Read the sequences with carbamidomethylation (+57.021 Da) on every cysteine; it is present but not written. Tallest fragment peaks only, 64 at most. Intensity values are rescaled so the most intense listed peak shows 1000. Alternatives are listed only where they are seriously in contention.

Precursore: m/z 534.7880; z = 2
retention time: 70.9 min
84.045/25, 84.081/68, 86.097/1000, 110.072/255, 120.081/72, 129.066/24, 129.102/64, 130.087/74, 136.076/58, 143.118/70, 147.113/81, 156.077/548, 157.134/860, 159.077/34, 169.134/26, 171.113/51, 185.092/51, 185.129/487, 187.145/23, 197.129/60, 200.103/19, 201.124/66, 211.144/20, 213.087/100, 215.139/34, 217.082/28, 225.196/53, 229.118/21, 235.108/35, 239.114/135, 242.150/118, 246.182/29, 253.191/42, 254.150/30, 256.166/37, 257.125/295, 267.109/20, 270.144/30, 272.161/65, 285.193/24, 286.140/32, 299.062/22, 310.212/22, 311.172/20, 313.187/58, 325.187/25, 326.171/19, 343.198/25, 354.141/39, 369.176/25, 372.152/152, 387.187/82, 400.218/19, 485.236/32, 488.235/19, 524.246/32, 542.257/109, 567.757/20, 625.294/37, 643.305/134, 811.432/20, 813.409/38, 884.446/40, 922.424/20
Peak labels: 156.077 -> y(1); 257.125 -> y(2); 372.152 -> y(3); 485.236 -> y(4); 542.257 -> y(5); 643.305 -> y(6); 813.409 -> y(8); 884.446 -> y(9); 185.129 -> b(2); 256.166 -> b(3); 313.187 -> b(4); 239.114 -> y(2)-18; 354.141 -> y(3)-18; 524.246 -> y(5)-18; 625.294 -> y(6)-18; 157.134 -> a(2); 285.193 -> a(4); 129.066 -> int AG; 143.118 -> int GL-28; 159.077 -> int TG; 171.113 -> int GL; 187.145 -> int LT-28; 197.129 -> int LT-18; 201.124 -> int LD-28; 215.139 -> int LT; 217.082 -> int DT; 229.118 -> int LD; 242.150 -> int LAG; 254.150 -> int GLT-18; 272.161 -> int GLT; 286.140 -> int GLD; 343.198 -> int AGLT; 387.187 -> int TGLD; 86.097 -> immonium L/I; 110.072 -> immonium H
Suggested sequence: ALAGLTGLDTH (confidence 0.99)
Calculated mass: 1067.5611 Da
Precursor mass error: +0.3 ppm
Explained intensity: 82%
Precursor neutral mass: 1067.561 Da
Peptide ends: one end was not made by the enzyme
Residues the ladder does not order: A1-L2

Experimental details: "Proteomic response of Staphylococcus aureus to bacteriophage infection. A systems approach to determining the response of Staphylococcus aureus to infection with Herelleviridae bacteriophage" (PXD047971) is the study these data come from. Organism of origin: Staphylococcus aureus. Sample conditions: strain: SA191REV (sequence type 239); material: cells; medium: LB. The digest was prepared with trypsin. Measured on Q Exactive HF.